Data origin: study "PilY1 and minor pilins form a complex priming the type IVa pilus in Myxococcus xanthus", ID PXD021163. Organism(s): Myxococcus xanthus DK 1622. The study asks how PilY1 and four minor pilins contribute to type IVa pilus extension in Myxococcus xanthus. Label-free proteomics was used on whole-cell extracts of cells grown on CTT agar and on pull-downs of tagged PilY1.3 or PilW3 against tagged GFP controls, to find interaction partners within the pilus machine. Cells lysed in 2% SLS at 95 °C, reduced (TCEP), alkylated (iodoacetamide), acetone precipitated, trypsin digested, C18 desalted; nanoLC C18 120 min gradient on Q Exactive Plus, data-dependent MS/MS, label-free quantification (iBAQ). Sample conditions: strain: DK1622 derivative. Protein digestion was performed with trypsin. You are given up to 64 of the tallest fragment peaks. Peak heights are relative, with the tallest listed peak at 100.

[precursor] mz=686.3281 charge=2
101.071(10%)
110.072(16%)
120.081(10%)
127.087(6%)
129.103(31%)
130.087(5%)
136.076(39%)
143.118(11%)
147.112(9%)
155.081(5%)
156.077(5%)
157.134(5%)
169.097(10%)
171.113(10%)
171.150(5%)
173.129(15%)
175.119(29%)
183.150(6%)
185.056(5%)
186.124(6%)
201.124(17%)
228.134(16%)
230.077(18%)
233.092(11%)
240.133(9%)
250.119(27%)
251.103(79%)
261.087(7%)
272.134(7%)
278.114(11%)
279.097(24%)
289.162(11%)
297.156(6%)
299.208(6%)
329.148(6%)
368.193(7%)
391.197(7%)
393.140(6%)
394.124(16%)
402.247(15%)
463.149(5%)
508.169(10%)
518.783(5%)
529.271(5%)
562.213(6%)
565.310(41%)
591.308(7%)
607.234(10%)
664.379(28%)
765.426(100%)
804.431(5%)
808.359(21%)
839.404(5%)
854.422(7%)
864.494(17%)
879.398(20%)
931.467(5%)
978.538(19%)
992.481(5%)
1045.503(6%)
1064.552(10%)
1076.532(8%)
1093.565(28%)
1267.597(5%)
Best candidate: N(+0.98)YDNVTVYLNR (secure)
Mods: deamidation on N1
Calculated mass: 1370.6466 Da
Precursor error: -3.6 ppm
Explained intensity: 62%
Cleavages seen: 9 of 10
Observed mass: 1370.642 Da
Assignments:
- imm. Y, 136.076
- int VT-CO, 173.129
- y(1), 175.119
- int VT, 201.124
- int LN, 228.134
- int DN, 230.077
- a(2), 251.103
- b(2)-H2O, 261.087
- y(2)-NH3, 272.134
- b(2), 279.097
- y(2), 289.162
- int DNV, 329.148
- int YLN, 391.197
- int YDN, 393.140
- b(3), 394.124
- y(3), 402.247
- b(4), 508.169
- y(4), 565.310
- b(5), 607.234
- y(5), 664.379
- y(6), 765.426
- y(7), 864.494
- y(8), 978.538
- y(9)-NH3, 1076.532
- y(9), 1093.565